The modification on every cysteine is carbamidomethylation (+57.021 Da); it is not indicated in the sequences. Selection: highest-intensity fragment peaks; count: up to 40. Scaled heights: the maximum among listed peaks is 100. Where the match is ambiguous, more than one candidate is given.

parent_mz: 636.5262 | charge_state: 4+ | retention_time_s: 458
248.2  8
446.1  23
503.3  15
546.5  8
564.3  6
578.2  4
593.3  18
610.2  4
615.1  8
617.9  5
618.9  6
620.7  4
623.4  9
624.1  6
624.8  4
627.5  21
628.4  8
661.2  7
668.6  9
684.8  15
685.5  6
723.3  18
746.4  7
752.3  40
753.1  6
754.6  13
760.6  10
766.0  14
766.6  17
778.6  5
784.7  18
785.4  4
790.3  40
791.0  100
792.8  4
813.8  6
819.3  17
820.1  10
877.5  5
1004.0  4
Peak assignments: 248.2 -> y2 +TK | 578.2 -> y5 +SNE | 877.5 -> y8 +PSD | 624.8 -> y11^2+ +KDK | 668.6 -> y12^2+ +S | 446.1 -> y12^3+ | 754.6 -> y14^2+ +GD | 546.5 -> y15^3+ +E | 661.2 -> y18^3+ +SKE | 684.8 -> y19^3+ +A | 752.3 -> y21^3+ +SD | 790.3 -> y22^3+ +D | 766.0 -> b22^3+ | 503.3 -> y9^2+ or y14^3+ | 723.3 -> y20^3+ or b21^3+ | 819.3 -> y15^2+ or y23^3+
Interpretation: SSDSDASKEEGDSKDKPSDSNETK
Estimated confidence: 99%
Alternative assignments: nothing close
PTMs: none | Theoretical neutral mass: 2542.0791 Da | Share of listed intensity explained: 45% | Order taken from the database: S4-D5, S7-E9, G11-D12, K14-K16, P17-D19, S20-E22, T23-K24

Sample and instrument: Organism of origin: Magallana gigas. The sample: material: gill mitochondria; extract: phosphoprotein-enriched mitochondrial proteins. Cleaved with trypsin. The technique used to fragment the peptides was CID. Fragments were measured at unit resolution, so match them within 0.5 m/z.